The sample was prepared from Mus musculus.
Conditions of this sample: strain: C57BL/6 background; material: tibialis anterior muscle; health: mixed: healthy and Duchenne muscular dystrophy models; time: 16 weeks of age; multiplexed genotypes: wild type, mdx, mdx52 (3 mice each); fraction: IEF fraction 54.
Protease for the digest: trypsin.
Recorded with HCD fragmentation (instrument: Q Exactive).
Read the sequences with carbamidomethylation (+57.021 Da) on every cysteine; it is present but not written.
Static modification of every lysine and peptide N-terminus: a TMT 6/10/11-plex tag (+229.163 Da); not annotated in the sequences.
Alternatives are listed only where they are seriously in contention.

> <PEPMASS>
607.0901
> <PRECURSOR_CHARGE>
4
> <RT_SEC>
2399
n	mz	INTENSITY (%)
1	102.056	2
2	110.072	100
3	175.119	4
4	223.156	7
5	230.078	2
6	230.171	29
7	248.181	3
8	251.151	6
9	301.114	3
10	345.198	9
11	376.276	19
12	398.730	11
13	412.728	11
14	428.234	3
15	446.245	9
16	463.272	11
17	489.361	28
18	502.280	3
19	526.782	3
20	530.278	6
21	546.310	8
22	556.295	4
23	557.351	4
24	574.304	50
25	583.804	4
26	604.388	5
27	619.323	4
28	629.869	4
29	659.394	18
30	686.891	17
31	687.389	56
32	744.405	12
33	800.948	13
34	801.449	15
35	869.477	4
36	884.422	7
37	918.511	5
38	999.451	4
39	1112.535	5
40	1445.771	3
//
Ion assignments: none made
Rank 1: unknown
Observed mass: 2424.331 Da